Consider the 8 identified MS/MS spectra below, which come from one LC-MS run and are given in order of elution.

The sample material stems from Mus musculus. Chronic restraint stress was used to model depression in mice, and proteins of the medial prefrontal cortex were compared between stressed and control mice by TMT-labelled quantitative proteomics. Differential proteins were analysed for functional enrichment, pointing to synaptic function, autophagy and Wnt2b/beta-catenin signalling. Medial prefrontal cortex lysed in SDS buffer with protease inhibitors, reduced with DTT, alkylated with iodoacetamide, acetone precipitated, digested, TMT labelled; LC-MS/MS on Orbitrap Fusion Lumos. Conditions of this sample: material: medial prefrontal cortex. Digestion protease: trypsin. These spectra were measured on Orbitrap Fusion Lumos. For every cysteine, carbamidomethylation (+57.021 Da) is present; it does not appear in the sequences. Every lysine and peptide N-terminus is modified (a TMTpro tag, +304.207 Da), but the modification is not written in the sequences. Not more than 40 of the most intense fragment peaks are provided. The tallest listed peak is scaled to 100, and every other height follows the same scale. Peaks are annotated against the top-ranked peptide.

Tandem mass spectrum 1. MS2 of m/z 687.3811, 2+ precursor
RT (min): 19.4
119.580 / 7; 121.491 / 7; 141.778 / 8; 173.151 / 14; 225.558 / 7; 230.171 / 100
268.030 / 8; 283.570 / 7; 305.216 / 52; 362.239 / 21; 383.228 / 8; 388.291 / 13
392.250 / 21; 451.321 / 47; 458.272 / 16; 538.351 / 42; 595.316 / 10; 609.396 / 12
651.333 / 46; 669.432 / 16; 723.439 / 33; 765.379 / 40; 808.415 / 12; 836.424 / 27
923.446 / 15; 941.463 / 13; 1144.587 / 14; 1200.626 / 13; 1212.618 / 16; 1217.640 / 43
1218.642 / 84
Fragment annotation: tag ion at 305.216, b1 at 362.239, y1 at 451.321, y2 at 538.351, y3 at 609.396, b4 at 651.333, y4 at 723.439, b5 at 765.379, a6 at 808.415, b6 at 836.424, b7 at 923.446
Hits:
- GSSDNASK: very high, 99%
Formula: C44[13C]14H98N12[15N]4O21 | Precursor mass error: +2.4 ppm | Intensity explained: 45% | Precursor neutral mass: 1372.748 Da

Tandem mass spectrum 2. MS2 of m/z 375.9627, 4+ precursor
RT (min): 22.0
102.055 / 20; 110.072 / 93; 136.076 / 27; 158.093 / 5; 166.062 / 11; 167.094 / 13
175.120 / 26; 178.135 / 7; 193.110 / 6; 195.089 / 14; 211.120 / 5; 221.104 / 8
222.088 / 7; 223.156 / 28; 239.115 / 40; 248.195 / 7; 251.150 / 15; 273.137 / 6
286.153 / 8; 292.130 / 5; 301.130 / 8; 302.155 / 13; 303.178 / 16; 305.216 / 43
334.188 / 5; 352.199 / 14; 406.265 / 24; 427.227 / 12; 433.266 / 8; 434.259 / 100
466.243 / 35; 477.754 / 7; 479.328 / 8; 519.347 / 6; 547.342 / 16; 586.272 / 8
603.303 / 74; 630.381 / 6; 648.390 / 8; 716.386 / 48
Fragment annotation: Imm-E at 102.055, Imm-H at 110.072, Imm-Y at 136.076, y1-NH3 at 158.093, y1 at 175.120, internal TH-CO at 211.120, internal TH-H2O at 221.104, internal HI-CO at 223.156, internal TH at 239.115, internal HI at 251.150, internal HY-CO at 273.137, y2-NH3 at 286.153, internal YQ at 292.130, internal HY at 301.130, y4^2+ at 302.155, y2 at 303.178, tag ion at 305.216, internal ITH-H2O at 334.188, internal ITH at 352.199, a1 at 406.265, y6^2+ at 427.227, b1 at 434.259, y3 at 466.243, y7^2+ at 477.754, a2 at 519.347, b2 at 547.342, y4-NH3 at 586.272, y4 at 603.303, b3-H2O at 630.381, b3 at 648.390, y5 at 716.386
Hits:
- EITHIHYQR: very high, 99%
Formula: C61[13C]7H106N18[15N]2O18 | Precursor mass error: +3.2 ppm | Intensity explained: 90% | Precursor neutral mass: 1499.822 Da

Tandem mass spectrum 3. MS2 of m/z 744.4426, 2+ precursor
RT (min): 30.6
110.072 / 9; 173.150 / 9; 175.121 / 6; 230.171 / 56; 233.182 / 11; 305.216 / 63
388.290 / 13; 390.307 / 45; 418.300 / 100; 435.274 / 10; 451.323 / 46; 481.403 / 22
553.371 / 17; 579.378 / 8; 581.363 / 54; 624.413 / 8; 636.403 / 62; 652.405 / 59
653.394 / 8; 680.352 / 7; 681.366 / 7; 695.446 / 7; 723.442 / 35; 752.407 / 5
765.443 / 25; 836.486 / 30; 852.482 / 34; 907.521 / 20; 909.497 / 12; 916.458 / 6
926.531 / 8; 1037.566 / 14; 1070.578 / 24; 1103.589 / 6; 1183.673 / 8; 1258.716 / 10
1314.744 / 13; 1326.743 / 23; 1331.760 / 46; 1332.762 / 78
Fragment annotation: tag ion at 305.216, a1 at 390.307, b1 at 418.300, y1 at 451.323, a2 at 553.371, y2 at 579.378, b2 at 581.363, a3 at 624.413, y3 at 636.403, b3 at 652.405, a4 at 695.446, b4 at 723.442, y4 at 765.443, y5 at 836.486, b5 at 852.482, y6 at 907.521, b6 at 909.497, b7 at 1037.566, y7 at 1070.578
Hits:
- LYAAEGQK: very high, 99%
Formula: C55[13C]14H112N12[15N]4O19 | Precursor mass error: +4.4 ppm | Intensity explained: 65% | Precursor neutral mass: 1486.871 Da

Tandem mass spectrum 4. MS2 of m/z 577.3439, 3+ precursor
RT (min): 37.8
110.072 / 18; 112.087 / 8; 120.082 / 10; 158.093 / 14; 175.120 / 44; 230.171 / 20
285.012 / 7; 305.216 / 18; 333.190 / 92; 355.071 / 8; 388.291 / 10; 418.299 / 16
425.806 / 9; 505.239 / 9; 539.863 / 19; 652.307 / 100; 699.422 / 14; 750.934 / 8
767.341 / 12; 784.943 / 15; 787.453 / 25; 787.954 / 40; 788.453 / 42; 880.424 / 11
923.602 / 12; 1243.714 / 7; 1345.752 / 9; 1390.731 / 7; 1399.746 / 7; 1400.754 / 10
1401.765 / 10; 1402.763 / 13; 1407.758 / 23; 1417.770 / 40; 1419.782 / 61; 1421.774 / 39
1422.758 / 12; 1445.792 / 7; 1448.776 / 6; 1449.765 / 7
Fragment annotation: Imm-R-NH3 at 112.087, Imm-F at 120.082, y1-NH3 at 158.093, y1 at 175.120, tag ion at 305.216, y3 at 333.190, b1 at 418.299, b2^2+ at 425.806, y5 at 505.239, b4^2+ at 539.863, y6 at 652.307, b7^2+ at 699.422, y7 at 767.341, y8 at 880.424
Hits:
- LKIDFGDSAR: very high, 99%
Formula: C65[13C]14H130N16[15N]4O22 | Precursor mass error: +4.6 ppm | Intensity explained: 45% | Precursor neutral mass: 1729.010 Da

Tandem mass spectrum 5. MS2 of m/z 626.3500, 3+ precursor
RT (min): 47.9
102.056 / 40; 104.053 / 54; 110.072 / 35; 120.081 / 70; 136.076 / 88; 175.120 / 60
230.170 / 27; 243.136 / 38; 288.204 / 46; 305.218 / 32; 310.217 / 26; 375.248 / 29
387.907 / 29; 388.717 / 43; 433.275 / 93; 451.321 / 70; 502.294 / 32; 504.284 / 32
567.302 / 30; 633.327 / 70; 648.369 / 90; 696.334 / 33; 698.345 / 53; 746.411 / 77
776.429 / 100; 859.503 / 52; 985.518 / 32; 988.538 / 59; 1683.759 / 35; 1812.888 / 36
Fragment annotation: Imm-E at 102.056, y1 at 175.120, internal LE at 243.136, y2 at 288.204, tag ion at 305.218, b1 at 433.275, b2-H2O at 502.294, y4 at 504.284, y5 at 633.327, b3 at 648.369, y6 at 746.411, b4 at 776.429, y7 at 859.503, y8 at 988.538
Hits:
- QSQQLELLESELR: very high, 99%
Formula: C74[13C]7H138N20[15N]2O28 | Precursor mass error: +2.9 ppm | Intensity explained: 54% | Precursor neutral mass: 1876.028 Da

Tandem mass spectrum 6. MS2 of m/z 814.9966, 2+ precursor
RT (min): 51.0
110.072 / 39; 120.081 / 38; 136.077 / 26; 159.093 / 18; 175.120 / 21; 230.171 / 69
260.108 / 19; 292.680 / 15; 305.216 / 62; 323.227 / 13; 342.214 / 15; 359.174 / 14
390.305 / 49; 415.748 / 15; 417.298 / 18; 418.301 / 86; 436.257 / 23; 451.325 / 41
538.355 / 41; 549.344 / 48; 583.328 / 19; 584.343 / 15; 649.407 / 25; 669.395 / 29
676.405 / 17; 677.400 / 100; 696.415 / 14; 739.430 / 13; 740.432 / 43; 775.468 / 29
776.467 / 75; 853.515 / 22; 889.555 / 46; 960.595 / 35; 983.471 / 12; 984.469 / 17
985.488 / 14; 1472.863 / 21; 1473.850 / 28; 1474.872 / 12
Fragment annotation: internal MQ at 260.108, tag ion at 305.216, internal MQV at 359.174, a1 at 390.305, b1 at 418.301, y1 at 451.325, y2 at 538.355, b2 at 549.344, a3 at 649.407, y3 at 669.395, b3 at 677.400, y4 at 740.432, b4 at 776.467, y5 at 853.515, b5 at 889.555, b6 at 960.595
Hits:
- IMQVIAMSK: very high, 99%
Formula: C60[13C]14H131N13[15N]4O18S2 | Precursor mass error: +8.3 ppm | Intensity explained: 59% | Precursor neutral mass: 1627.979 Da

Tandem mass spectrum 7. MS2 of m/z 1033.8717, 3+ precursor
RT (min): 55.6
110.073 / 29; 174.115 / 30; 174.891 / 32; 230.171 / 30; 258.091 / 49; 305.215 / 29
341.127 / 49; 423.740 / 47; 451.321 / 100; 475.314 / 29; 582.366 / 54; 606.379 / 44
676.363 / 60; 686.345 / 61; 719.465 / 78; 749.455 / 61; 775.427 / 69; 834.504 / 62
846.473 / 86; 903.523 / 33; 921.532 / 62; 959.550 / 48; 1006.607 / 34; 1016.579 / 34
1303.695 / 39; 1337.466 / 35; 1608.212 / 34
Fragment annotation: tag ion at 305.215, y1 at 451.321, y2 at 582.366, b3 at 676.363, b4 at 775.427, b5 at 846.473, b6 at 959.550, b10 at 1303.695
Hits:
- NQEVALSGAELPCTVESVEEAMK: high, 90%
Formula: C119[13C]14H221N29[15N]4O46S2 | Precursor mass error: +5.5 ppm | Intensity explained: 37% | Precursor neutral mass: 3098.593 Da

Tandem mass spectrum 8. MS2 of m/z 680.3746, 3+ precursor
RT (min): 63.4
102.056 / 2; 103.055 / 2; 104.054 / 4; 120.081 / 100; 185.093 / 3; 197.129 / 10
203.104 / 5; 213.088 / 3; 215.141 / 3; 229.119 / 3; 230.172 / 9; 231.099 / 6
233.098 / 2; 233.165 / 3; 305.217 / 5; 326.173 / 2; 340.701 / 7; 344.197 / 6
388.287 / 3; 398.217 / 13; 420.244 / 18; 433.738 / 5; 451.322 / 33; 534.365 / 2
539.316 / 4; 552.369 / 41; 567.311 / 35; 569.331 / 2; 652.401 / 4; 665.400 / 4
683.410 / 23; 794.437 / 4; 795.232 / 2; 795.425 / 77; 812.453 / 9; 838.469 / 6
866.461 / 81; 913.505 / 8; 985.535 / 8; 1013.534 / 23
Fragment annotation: Imm-E at 102.056, Imm-M at 104.054, Imm-F at 120.081, internal LT-H2O at 197.129, internal TE-CO at 203.104, internal TE-H2O at 213.088, internal LT at 215.141, internal ID at 229.119, internal TE at 231.099, internal MT at 233.098, tag ion at 305.217, y4-NH3^2+ at 398.217, b1 at 420.244, y1 at 451.322, a2 at 539.316, y2 at 552.369, b2 at 567.311, a3 at 652.401, y3-H2O at 665.400, y3 at 683.410, y4-H2O at 794.437, b4 at 795.425, y4 at 812.453, a5 at 838.469, b5 at 866.461, y5 at 913.505, a6 at 985.535, b6 at 1013.534
Hits:
- DFIDAFLTEMTK: very high, 99%
Formula: C81[13C]14H149N15[15N]4O27S | Precursor mass error: +3.8 ppm | Intensity explained: 92% | Precursor neutral mass: 2038.102 Da